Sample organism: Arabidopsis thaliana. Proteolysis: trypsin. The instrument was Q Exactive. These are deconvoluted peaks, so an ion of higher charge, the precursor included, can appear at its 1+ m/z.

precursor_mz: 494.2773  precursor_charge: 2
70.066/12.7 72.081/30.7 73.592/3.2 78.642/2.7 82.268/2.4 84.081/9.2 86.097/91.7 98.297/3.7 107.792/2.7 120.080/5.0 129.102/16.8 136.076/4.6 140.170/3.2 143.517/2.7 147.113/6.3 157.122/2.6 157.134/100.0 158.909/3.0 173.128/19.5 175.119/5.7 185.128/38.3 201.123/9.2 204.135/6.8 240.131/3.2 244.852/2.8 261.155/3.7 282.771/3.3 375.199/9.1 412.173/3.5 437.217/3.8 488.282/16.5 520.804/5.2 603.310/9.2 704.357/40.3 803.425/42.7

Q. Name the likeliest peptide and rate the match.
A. AIVTDLNNK (0.99)

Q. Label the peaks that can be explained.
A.
72.081 → imm. V
84.081 → imm. K-NH3
86.097 → imm. L/I
129.102 → y1-H2O
147.113 → y1
157.134 → a2
173.128 → VT-CO internal
185.128 → b2
201.123 → VT internal
261.155 → y2
375.199 → y3
488.282 → y4
603.310 → y5
704.357 → y6
803.425 → y7

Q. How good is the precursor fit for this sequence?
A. The theoretical value, m/z 494.2771, yields a relative error of +0.4 ppm.

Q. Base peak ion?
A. You are looking at a2 at m/z 157.134, which corresponds to the first 2 residues (AI), charge 1+, minus CO.

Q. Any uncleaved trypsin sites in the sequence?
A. Missed sites: 0.